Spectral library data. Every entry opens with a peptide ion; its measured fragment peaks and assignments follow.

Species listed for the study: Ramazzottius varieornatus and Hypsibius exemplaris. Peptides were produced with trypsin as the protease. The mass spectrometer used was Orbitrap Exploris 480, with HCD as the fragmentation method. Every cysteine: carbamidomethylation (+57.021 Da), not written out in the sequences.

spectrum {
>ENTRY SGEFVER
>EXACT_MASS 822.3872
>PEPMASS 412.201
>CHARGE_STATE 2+
#,m/z,Int.,label
1,101.071,9,
2,102.055,68,immonium E
3,111.509,6,
4,117.066,42,a2+
5,120.081,24,immonium F
6,124.806,5,
7,129.103,17,
8,130.050,11,
9,136.076,15,
10,143.119,14,
11,145.061,55,b2+
12,157.134,13,
13,159.077,10,internal GE-CO
14,159.113,29,
15,175.119,44,y1+
16,187.072,11,internal GE
17,187.145,23,
18,215.141,6,
19,219.150,8,
20,231.113,9,
21,240.679,6,
22,256.093,6,b3-H2O+
23,274.104,23,b3+
24,286.152,6,y2-H2O+
25,287.135,6,y2-NH3+
26,304.163,22,y2+
27,374.215,13,
28,386.208,7,y3-NH3+
29,403.232,55,y3+
30,487.302,8,
31,496.254,5,
32,545.289,6,
33,550.298,100,y4+
34,560.289,6,
35,606.870,6,
36,625.297,12,
37,636.336,9,
38,639.300,8,
39,661.341,13,y5-H2O+
40,662.331,10,
41,679.340,39,y5+
42,736.366,30,y6+
}
Reliability: 0.99